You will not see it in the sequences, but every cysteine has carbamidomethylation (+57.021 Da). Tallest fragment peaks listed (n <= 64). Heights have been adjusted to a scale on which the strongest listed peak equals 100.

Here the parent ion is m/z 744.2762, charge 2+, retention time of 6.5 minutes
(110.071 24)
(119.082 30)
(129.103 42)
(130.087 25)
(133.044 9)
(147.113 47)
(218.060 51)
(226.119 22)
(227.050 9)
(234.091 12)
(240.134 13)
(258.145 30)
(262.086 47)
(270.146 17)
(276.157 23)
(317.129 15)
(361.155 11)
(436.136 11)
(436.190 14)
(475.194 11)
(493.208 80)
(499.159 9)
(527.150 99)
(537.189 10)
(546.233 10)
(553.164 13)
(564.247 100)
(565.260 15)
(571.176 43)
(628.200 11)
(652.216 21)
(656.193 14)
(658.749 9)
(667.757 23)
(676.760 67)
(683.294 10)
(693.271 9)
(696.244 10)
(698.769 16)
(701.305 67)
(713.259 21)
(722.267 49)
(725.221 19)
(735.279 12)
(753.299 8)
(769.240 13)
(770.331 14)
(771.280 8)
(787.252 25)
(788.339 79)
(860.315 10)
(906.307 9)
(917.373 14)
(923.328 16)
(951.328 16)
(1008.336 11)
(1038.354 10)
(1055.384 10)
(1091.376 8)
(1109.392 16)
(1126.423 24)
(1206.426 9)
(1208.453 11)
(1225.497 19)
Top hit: TCVADESHAGCEK with an aluminium ion in place of three protons (+23.958 Da) (unlocalised) (confidence 0.90)
Protein: Albumin (ALB, P02769)
Protein's organism: Bos taurus
Interpreted peaks:
(110.071 24) imm. H
(119.082 30) ?
(129.103 42) y1-18
(130.087 25) y1-17
(133.044 9) imm. C(cam)
(147.113 47) y1
(218.060 51) int GC
(226.119 22) ?
(227.050 9) ?
(234.091 12) a2
(240.134 13) ?
(258.145 30) y2-18
(262.086 47) b2
(270.146 17) ?
(276.157 23) y2
(317.129 15) ?
(361.155 11) b3
(436.136 11) ?
(436.190 14) y3
(475.194 11) y4-18
(493.208 80) y4
(499.159 9) ?
(527.150 99) ?
(537.189 10) ?
(546.233 10) y5-18
(553.164 13) b5-18
(564.247 100) y5
(565.260 15) ?
(571.176 43) b5
(628.200 11) ?
(652.216 21) ?
(656.193 14) ?
(658.749 9) ?
(667.757 23) ?
(676.760 67) ?
(683.294 10) y6-18
(693.271 9) ?
(696.244 10) ?
(698.769 16) ?
(701.305 67) y6
(713.259 21) ?
(722.267 49) ?
(725.221 19) ?
(735.279 12) p-18^2+
(753.299 8) ?
(769.240 13) b7-18
(770.331 14) y7-18
(771.280 8) ?
(787.252 25) b7
(788.339 79) y7
(860.315 10) ?
(906.307 9) b8-18
(917.373 14) y8
(923.328 16) ?
(951.328 16) ?
(1008.336 11) ?
(1038.354 10) y9-18
(1055.384 10) ?
(1091.376 8) ?
(1109.392 16) y10-18
(1126.423 24) ?
(1206.426 9) ?
(1208.453 11) y11-18
(1225.497 19) ?

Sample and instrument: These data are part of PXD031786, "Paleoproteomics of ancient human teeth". This one is from Homo sapiens. Sample details: material: ancient tooth. The peptides come from proteins digested with trypsin. Source instrument: Orbitrap Exploris 480.